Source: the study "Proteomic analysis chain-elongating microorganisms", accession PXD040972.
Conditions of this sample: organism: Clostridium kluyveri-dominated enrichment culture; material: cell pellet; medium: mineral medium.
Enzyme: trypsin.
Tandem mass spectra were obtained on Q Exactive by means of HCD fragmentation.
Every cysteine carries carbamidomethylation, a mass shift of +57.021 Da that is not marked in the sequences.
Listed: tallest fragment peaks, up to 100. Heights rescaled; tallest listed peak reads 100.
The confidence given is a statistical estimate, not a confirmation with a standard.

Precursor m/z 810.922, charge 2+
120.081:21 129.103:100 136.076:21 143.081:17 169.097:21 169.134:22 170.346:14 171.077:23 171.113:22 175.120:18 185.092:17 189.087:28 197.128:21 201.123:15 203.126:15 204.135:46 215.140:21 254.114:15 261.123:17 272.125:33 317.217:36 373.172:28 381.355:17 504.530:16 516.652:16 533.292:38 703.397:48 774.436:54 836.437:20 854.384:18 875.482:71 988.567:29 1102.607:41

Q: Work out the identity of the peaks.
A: 129.103 y1-H2O | 171.077 b2-H2O | 171.113 int(GL) | 189.087 b2 | 197.128 int(LT-H2O) | 201.123 int(LS) | 204.135 y2 | 215.140 int(LT) | 272.125 b3-H2O | 317.217 y3 | 373.172 b4-H2O | 533.292 y5 | 703.397 y7 | 774.436 y8 | 875.482 y9 | 988.567 y10 | 1102.607 y11

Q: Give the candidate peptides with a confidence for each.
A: STTTQNLTAGLSELGK [0.90]

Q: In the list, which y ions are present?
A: y2, y3, y5, y7, y8, y9, y10 and y11.